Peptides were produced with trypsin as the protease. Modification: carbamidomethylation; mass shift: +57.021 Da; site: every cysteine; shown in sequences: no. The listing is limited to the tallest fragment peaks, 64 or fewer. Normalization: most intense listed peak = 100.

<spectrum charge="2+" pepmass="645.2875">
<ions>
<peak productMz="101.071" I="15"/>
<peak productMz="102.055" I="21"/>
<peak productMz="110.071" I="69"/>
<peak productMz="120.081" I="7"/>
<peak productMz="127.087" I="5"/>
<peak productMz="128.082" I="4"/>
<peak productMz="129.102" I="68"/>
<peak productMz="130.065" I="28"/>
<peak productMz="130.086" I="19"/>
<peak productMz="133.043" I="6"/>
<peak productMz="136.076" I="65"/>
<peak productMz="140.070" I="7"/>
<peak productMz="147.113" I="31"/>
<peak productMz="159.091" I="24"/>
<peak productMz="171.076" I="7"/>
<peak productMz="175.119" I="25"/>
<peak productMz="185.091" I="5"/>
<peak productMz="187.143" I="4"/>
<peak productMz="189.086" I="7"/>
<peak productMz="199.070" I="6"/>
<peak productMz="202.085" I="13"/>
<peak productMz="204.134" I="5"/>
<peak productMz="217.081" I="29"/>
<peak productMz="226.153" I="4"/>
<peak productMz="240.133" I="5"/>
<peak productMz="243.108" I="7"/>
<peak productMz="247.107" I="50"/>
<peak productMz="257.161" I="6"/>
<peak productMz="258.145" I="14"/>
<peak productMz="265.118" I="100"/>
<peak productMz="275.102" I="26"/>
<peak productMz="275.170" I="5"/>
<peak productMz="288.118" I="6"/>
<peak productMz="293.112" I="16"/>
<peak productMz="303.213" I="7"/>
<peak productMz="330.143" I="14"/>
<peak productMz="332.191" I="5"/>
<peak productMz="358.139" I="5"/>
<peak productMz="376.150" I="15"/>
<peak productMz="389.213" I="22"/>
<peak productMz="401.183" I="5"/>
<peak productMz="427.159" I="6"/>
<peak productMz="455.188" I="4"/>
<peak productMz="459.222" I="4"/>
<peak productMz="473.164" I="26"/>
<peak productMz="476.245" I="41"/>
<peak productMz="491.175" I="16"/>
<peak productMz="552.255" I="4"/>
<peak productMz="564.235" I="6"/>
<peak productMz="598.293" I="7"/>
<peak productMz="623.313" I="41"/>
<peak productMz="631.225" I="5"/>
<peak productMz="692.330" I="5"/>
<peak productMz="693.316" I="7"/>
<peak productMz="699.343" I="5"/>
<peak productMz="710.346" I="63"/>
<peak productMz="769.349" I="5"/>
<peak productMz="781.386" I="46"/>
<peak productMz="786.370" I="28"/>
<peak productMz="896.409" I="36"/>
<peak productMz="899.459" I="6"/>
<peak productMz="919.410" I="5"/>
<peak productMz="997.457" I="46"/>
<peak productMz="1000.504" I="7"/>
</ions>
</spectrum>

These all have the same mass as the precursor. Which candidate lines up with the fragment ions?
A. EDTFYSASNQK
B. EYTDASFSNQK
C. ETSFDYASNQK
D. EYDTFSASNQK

B - EYTDASFSNQK. Count the b and y ions that match: 4 for A, 10 for B, 5 for C and 7 for D.

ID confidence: firm, 99%
Assignments: 101.071 -> immonium Q | 102.055 -> a1 | 120.081 -> immonium F | 129.102 -> y1-18 | 130.086 -> y1-17 | 136.076 -> immonium Y | 147.113 -> y1 | 189.086 -> int TD-28 | 199.070 -> int TD-18 | 217.081 -> int TD | 243.108 -> int NQ | 257.161 -> y2-18 | 258.145 -> y2-17 | 265.118 -> a2 | 275.102 -> b2-18 | 275.170 -> y2 | 288.118 -> int TDA | 293.112 -> b2 | 330.143 -> int SNQ | 376.150 -> b3-18 | 389.213 -> y3 | 459.222 -> y4-17 | 476.245 -> y4 | 491.175 -> b4-18 | 623.313 -> y5 | 692.330 -> y6-18 | 693.316 -> y6-17 | 710.346 -> y6 | 781.386 -> y7 | 896.409 -> y8 | 997.457 -> y9